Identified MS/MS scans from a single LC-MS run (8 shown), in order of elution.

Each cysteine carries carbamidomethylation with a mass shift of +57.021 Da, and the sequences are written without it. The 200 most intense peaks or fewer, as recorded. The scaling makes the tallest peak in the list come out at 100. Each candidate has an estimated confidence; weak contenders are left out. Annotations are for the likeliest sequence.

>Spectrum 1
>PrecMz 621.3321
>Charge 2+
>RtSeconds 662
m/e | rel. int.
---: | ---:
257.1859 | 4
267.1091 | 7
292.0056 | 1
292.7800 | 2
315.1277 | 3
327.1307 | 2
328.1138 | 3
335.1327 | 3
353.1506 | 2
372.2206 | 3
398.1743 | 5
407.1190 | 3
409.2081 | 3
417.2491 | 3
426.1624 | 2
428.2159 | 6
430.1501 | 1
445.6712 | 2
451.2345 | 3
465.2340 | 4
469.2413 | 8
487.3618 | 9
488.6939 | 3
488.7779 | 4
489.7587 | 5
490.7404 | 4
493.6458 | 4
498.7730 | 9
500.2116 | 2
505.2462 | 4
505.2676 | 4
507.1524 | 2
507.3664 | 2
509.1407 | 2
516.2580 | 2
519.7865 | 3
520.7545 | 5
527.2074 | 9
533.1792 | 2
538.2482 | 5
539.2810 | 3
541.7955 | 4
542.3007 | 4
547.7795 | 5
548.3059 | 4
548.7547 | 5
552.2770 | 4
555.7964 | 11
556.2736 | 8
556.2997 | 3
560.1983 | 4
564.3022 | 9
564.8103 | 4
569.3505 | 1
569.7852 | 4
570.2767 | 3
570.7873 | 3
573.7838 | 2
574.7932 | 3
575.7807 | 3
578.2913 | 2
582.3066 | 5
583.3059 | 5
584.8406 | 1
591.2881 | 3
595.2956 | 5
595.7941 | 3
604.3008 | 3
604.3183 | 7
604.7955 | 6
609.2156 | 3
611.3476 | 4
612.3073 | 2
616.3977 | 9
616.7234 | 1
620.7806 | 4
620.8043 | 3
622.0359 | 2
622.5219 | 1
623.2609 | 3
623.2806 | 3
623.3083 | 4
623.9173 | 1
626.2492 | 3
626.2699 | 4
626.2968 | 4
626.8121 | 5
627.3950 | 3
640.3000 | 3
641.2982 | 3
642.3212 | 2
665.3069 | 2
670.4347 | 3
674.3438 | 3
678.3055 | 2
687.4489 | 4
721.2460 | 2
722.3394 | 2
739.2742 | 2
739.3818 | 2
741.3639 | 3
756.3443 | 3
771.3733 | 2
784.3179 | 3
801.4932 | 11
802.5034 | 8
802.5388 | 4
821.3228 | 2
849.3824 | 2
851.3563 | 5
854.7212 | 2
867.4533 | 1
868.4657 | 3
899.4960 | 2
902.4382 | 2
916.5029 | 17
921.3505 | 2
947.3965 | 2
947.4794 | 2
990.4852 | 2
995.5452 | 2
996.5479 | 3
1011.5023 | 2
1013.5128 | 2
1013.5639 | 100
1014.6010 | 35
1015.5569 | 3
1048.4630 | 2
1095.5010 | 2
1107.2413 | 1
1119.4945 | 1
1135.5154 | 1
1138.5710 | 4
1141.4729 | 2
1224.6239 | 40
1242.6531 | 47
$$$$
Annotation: 315.1277 -> int(NAE); 327.1307 -> int(NPD); 428.2159 -> int(NAEL); 487.3618 -> y4; 498.7730 -> y9-NH3²⁺; 527.2074 -> int(PDNAE); 555.7964 -> y10-NH3²⁺; 556.2997 -> y10-NH3²⁺ 13C; 564.3022 -> y10²⁺; 609.2156 -> b6-NH3; 616.3977 -> y5; 626.2492 -> b6; 687.4489 -> y6; 801.4932 -> y7; 802.5034 -> y7 13C; 851.3563 -> b8-NH3; 899.4960 -> y8-NH3; 916.5029 -> y8; 995.5452 -> y9-H2O; 996.5479 -> y9-NH3; 1013.5639 -> y9
Interpretation: NNPDNAELVKK
Conf.: 0.99
Mods: none | Elemental formula: C52H88N16O19 | Organism: Brucella abortus | Observed mass: 1240.650 Da

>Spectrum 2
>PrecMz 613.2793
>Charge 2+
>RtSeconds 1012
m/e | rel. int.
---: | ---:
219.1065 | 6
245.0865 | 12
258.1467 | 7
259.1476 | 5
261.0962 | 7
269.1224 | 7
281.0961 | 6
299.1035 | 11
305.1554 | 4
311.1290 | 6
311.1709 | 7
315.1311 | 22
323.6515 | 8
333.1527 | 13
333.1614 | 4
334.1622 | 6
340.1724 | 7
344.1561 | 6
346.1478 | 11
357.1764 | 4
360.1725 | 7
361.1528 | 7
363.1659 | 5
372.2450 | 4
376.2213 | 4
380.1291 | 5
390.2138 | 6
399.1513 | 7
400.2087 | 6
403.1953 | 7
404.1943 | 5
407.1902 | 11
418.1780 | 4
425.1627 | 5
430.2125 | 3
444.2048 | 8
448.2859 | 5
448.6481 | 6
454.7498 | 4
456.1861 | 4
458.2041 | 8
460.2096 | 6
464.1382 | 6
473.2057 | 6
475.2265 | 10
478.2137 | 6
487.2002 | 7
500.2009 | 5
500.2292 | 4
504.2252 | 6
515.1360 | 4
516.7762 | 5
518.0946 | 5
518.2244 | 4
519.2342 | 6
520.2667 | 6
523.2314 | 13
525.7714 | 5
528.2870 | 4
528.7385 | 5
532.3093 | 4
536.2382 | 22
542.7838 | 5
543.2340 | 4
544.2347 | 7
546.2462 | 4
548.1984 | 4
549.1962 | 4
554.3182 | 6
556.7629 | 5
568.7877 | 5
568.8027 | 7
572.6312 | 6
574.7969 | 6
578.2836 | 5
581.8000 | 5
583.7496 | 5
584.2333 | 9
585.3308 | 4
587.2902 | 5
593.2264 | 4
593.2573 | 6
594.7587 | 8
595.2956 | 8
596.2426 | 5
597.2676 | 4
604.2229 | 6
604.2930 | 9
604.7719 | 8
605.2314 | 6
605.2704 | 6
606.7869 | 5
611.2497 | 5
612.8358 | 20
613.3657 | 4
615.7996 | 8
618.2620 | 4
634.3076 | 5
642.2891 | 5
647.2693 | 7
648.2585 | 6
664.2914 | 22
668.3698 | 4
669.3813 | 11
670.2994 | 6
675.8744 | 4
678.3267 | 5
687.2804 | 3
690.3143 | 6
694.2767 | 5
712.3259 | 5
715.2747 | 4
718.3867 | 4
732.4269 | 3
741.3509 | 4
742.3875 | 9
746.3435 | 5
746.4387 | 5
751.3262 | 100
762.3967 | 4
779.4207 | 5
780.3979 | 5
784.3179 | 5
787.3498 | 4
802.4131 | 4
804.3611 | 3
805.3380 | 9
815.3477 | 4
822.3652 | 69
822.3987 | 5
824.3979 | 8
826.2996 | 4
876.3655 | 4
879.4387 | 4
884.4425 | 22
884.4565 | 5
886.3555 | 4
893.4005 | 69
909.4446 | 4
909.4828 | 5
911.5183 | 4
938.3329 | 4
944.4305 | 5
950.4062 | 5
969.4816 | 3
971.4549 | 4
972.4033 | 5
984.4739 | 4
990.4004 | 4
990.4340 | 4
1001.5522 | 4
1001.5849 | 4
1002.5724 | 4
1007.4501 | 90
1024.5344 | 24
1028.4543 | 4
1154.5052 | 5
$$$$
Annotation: 258.1467 -> y2-H2O; 305.1554 -> a3; 323.6515 -> y5-H2O²⁺; 333.1527 -> b3; 344.1561 -> int(NAAS); 407.1902 -> y3; 458.2041 -> b5-NH3; 475.2265 -> b5; 504.2252 -> y9²⁺; 518.2244 -> y4-H2O; 536.2382 -> y4; 604.7719 -> p-NH3²⁺; 605.2704 -> p-NH3²⁺ 13C; 647.2693 -> y5-NH3; 664.2914 -> y5; 690.3143 -> b7; 751.3262 -> y6; 804.3611 -> y7-H2O; 805.3380 -> y7-NH3; 822.3652 -> y7; 876.3655 -> y8-NH3; 893.4005 -> y8; 950.4062 -> b9; 990.4004 -> y9-NH3; 1007.4501 -> y9; 1154.5052 -> y10
Interpretation: AFNAASQEMEK
Conf.: 0.99
Mods: none | Elemental formula: C51H80N14O19S | Organism: Brucella abortus | Observed mass: 1224.544 Da

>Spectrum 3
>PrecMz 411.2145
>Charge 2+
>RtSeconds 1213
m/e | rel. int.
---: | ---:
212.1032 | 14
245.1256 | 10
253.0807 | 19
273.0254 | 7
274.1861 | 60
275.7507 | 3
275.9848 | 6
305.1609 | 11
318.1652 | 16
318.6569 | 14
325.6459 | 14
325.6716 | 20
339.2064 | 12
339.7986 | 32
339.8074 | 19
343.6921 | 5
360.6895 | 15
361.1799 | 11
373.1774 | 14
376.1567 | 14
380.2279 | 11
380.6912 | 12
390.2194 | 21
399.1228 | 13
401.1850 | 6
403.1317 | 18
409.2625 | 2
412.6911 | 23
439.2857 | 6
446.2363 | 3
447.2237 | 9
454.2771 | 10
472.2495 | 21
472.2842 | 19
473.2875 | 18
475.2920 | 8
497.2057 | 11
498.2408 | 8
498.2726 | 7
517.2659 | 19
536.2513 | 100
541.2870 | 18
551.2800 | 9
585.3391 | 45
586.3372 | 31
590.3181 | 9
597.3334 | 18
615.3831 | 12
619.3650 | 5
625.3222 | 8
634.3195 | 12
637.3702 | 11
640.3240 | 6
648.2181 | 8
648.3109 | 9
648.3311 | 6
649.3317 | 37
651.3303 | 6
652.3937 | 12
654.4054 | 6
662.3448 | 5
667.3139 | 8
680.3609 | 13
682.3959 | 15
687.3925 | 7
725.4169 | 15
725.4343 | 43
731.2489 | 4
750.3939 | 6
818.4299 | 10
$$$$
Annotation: 274.1861 -> y2; 376.1567 -> int(LM[+15.9949]D); 472.2495 -> y4-CH4SO; 536.2513 -> y4; 585.3391 -> y5-CH4SO; 586.3372 -> y5-CH4SO 13C; 649.3317 -> y5; 750.3939 -> y6
Interpretation: ATLM[+15.9949]DVR
Conf.: 0.98
Mods: oxidation on M4 | Elemental formula: C33H60N10O12S | Organism: Brucella abortus | Observed mass: 820.414 Da

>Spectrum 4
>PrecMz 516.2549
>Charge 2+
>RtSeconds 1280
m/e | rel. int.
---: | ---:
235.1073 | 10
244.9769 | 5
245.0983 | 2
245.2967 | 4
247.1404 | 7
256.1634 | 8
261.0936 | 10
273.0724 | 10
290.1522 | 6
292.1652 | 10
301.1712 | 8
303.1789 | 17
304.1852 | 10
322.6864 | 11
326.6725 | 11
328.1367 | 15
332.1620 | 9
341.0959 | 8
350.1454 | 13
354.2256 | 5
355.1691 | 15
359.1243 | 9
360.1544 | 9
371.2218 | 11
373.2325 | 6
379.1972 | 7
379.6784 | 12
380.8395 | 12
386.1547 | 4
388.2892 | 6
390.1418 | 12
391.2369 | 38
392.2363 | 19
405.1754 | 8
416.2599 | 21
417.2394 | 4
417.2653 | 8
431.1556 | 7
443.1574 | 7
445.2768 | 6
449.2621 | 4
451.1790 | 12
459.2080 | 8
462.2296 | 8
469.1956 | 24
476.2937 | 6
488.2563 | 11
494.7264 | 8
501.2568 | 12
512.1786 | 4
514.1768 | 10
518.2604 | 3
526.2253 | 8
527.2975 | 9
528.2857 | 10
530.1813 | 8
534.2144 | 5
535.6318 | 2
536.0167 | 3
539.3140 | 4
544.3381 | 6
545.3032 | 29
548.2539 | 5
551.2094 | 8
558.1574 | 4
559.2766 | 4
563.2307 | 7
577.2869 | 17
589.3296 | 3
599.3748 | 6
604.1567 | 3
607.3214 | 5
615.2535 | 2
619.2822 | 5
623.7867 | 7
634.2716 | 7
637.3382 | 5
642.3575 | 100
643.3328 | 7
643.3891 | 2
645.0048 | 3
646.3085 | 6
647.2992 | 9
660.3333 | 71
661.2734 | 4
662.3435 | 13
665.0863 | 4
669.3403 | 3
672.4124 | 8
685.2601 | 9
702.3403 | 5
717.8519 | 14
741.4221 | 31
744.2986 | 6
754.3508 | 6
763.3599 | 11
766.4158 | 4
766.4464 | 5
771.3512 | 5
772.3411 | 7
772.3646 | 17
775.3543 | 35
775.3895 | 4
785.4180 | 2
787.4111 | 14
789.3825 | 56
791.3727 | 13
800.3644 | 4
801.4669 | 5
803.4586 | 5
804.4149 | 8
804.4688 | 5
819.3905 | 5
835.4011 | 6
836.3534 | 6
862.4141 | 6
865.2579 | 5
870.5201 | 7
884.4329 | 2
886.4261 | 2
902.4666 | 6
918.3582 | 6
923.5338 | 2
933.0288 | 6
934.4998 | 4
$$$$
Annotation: 303.1789 -> y3; 416.2599 -> y4; 417.2653 -> y4 13C; 469.1956 -> b4-H2O; 527.2975 -> y5-H2O; 528.2857 -> y5-NH3; 545.3032 -> y5; 660.3333 -> y6; 771.3512 -> y7-H2O; 772.3411 -> y7-NH3; 789.3825 -> y7; 902.4666 -> y8
Interpretation: ELEDELGAR
Conf.: 0.99
Mods: none | Elemental formula: C42H70N12O18 | Organism: Brucella abortus | Observed mass: 1030.495 Da

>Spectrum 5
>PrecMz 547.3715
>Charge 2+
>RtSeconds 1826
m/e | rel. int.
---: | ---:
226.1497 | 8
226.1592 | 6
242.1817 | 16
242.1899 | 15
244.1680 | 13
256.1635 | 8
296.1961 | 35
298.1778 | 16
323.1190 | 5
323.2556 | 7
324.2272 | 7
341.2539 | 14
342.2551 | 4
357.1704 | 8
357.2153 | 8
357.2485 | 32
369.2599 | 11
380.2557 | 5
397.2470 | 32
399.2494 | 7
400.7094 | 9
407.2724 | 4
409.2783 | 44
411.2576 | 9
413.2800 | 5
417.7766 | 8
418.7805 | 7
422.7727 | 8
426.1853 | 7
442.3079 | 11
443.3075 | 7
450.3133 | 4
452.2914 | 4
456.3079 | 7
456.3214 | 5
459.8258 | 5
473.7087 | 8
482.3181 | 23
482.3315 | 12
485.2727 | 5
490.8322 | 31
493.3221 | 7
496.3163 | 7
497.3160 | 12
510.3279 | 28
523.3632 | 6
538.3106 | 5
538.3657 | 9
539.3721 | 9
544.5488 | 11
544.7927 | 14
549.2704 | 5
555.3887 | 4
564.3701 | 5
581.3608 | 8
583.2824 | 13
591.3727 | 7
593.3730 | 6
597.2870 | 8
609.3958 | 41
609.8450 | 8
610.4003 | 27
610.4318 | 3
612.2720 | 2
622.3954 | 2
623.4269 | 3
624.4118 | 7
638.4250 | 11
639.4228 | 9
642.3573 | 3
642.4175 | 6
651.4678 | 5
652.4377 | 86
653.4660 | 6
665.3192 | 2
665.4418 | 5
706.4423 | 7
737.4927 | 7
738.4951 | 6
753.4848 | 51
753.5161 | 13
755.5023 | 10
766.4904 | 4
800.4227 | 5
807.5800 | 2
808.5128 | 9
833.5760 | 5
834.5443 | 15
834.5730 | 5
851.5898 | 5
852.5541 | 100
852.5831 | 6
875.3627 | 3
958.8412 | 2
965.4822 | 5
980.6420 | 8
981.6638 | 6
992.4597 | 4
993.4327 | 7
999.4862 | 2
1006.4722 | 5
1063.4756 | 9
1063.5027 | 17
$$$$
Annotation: 242.1899 -> b2; 244.1680 -> y2; 296.1961 -> int(PVV); 298.1778 -> int(VTP); 324.2272 -> b3-NH3; 341.2539 -> b3; 342.2551 -> b3 13C; 357.2485 -> y3; 397.2470 -> int(VTPV); 409.2783 -> int(PVVL); 417.7766 -> y8-H2O²⁺; 442.3079 -> b4; 443.3075 -> b4 13C; 456.3214 -> y4; 482.3181 -> y9-NH3²⁺; 490.8322 -> y9²⁺; 538.3657 -> p-H2O²⁺; 555.3887 -> y5; 610.4318 -> a6; 638.4250 -> b6; 652.4377 -> y6; 737.4927 -> b7; 738.4951 -> b7 13C; 753.4848 -> y7; 834.5443 -> y8-H2O; 852.5541 -> y8; 980.6420 -> y9
Interpretation: LKVTPVVLPK
Conf.: 0.99
Mods: none | Elemental formula: C53H96N12O12 | Organism: Brucella abortus | Observed mass: 1092.728 Da

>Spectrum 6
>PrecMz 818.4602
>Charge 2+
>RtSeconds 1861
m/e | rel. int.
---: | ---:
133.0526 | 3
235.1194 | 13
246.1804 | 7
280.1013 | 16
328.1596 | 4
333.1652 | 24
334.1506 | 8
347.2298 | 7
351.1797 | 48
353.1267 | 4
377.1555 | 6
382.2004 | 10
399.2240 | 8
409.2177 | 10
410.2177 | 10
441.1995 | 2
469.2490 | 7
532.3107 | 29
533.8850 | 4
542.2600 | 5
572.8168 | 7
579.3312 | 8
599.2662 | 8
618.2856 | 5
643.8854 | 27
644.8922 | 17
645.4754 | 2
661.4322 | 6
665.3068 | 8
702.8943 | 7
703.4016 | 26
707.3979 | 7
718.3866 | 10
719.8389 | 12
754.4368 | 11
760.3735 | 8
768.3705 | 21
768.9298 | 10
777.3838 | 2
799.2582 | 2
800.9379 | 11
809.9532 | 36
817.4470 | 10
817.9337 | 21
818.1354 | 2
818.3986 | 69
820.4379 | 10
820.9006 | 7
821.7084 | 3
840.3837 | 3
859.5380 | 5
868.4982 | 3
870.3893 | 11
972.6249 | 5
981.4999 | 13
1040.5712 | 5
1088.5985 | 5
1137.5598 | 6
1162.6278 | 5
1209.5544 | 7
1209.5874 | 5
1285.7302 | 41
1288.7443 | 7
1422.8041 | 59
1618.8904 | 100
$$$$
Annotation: 235.1194 -> int(HP); 246.1804 -> y2; 333.1652 -> b3-H2O; 334.1506 -> b3-NH3; 347.2298 -> y3; 351.1797 -> b3; 532.3107 -> y5; 572.8168 -> b11-NH3²⁺; 702.8943 -> y13-H2O²⁺; 703.4016 -> y13-NH3²⁺; 760.3735 -> b7-NH3; 768.9298 -> y14²⁺; 777.3838 -> b7; 809.9532 -> p-NH3²⁺; 859.5380 -> y8; 972.6249 -> y9; 1285.7302 -> y12; 1422.8041 -> y13
Interpretation: VNHPSEILTIGQTVK
Conf.: 0.99
Mods: none | Elemental formula: C72H122N20O23 | Organism: Brucella abortus | Observed mass: 1634.906 Da

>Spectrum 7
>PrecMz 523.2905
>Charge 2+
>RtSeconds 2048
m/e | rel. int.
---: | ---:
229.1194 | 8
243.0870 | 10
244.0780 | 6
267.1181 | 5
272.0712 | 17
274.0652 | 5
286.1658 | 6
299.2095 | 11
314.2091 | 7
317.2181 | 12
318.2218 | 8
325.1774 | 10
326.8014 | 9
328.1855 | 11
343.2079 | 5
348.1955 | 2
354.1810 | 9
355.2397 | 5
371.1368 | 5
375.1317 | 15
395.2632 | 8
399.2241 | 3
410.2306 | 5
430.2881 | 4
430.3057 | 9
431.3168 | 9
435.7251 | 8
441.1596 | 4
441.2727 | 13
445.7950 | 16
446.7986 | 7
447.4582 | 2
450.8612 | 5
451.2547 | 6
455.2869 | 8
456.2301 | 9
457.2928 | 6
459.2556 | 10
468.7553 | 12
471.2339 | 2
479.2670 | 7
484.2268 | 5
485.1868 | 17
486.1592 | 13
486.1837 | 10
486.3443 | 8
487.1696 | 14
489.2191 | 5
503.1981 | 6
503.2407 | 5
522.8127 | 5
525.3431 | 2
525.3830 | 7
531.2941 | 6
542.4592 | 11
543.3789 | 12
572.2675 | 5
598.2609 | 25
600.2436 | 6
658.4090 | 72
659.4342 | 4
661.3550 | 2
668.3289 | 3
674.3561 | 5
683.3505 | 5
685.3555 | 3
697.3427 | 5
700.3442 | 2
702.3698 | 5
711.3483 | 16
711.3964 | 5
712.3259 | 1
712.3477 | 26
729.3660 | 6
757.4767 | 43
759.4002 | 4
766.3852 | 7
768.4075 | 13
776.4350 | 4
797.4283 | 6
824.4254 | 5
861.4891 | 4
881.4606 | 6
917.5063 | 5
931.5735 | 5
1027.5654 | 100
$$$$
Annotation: 272.0712 -> b2-NH3; 317.2181 -> y3; 328.1855 -> int(VDL); 371.1368 -> b3-NH3; 375.1317 -> int(CVD); 430.3057 -> y4; 455.2869 -> int(DLLL); 459.2556 -> y8²⁺; 485.1868 -> b4-H2O; 486.1592 -> b4-NH3; 503.1981 -> b4; 543.3789 -> y5; 598.2609 -> b5-H2O; 658.4090 -> y6; 711.3483 -> b6-H2O; 712.3259 -> b6-NH3; 729.3660 -> b6; 757.4767 -> y7; 824.4254 -> b7-H2O; 881.4606 -> b8-H2O; 917.5063 -> y8
Interpretation: QCVDLLLGK
Conf.: 0.99
Mods: only the fixed ones | Elemental formula: C45H80N12O14S | Organism: Brucella abortus | Observed mass: 1044.566 Da

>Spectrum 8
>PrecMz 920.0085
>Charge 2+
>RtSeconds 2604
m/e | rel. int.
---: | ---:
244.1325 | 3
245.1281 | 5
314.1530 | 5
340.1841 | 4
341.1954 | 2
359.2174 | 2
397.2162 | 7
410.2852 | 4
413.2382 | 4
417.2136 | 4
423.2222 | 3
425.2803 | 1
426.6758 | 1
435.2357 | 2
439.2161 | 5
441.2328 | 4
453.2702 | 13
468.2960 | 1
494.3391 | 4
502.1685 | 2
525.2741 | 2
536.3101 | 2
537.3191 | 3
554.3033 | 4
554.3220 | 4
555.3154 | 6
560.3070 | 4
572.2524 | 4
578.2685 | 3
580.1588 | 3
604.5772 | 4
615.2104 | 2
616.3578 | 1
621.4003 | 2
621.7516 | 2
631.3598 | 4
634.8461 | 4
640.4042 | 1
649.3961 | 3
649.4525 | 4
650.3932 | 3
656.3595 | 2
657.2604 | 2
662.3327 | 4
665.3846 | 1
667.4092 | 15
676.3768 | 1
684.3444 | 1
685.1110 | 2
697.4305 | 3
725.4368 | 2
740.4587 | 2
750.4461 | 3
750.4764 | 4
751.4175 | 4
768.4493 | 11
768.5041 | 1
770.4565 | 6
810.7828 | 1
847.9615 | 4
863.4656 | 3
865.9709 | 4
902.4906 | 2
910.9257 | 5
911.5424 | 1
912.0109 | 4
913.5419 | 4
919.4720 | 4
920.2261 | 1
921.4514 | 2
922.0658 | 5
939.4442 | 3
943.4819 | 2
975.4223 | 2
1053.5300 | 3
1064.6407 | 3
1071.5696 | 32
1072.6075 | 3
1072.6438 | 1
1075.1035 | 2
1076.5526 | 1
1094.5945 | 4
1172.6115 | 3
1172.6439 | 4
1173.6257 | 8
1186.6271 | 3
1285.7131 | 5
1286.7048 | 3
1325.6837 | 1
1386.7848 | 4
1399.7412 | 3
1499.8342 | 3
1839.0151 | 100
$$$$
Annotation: 340.1841 -> b3; 413.2382 -> int(TLTP); 441.2328 -> int(PEIT); 453.2702 -> b4; 536.3101 -> b5-H2O; 554.3220 -> b5; 560.3070 -> y6; 634.8461 -> y13-NH3²⁺; 649.3961 -> b6-H2O; 667.4092 -> b6; 740.4587 -> a7; 750.4461 -> b7-H2O; 768.4493 -> b7; 863.4656 -> y17²⁺; 1071.5696 -> y11; 1172.6115 -> y12; 1285.7131 -> y13; 1499.8342 -> y15; 1839.0151 -> p
Interpretation: LPEITLTPELTAAAAEAK
Conf.: 0.90
Mods: none | Elemental formula: C82H139N19O28 | Organism: Brucella abortus | Observed mass: 1838.002 Da

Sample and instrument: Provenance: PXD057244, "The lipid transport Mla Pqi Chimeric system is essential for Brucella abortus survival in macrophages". In terms of species, the sample is from Brucella abortus. Recorded for this sample: material: cell lysate; extract: Strep-tag affinity pull-down of MpcA (MagStrep XT beads). The peptides come from proteins digested with trypsin. The mass spectrometer used for acquisition was timsTOF Pro.